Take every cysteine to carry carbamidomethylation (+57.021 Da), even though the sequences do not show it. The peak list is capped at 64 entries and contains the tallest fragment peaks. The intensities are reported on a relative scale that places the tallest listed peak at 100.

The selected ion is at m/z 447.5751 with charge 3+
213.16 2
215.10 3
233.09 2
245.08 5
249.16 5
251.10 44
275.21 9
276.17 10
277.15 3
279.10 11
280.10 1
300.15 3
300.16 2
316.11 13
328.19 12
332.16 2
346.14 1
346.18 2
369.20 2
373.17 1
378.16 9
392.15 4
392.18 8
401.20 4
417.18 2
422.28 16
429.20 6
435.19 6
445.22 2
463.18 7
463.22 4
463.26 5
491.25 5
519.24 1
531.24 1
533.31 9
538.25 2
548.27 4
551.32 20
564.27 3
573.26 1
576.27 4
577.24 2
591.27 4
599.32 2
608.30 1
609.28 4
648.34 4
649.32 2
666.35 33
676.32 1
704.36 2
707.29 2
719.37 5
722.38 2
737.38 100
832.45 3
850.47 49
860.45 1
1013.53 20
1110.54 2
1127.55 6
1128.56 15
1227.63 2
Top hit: IVDYLADEFKK (high)
Modifications: none | Monoisotopic mass: 1339.7024 Da | Bond coverage: 9 of 10 | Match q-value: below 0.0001 | From protein: Chaperone protein DnaK (dnaK, P20442) | Residues: 231-241 | Observed mass: 1339.703 Da
What each peak is: 737.38 y6+, 850.47 y7+, 251.10 int(DY-CO), 666.35 y5+, 1013.53 y8+, 551.32 y4+, 422.28 y3+, 1128.56 y9+, 316.11 int(ADE), 328.19 b3+, 279.10 int(DY), 276.17 int(FK), 275.21 y2+, 378.16 int(VDY), 533.31 y4-H2O+, 392.18 int(DYL), 463.18 int(ADEF), 429.20 int(LADE), 719.37 y6-H2O+, 463.26 a4+, 249.16 int(YL-CO), 491.25 b4+, 245.08 int(DE), 463.22 int(DYLA), 392.15 int(DEF), 648.34 y5-H2O+, 300.15 int(LAD), 832.45 y7-H2O+, 215.10 int(VD), 277.15 int(YL), 369.20 y6++, 1227.63 y10+, 649.32 y5-NH3+, 1110.54 y9-H2O+, 213.16 b2+

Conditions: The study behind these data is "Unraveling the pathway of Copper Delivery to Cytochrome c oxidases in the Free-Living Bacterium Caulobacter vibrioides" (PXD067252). The biological material was derived from Caulobacter vibrioides NA1000. Recorded for this sample: strain: NA1000; material: whole cells. For digestion, trypsin was used. Which instrument? timsTOF Pro.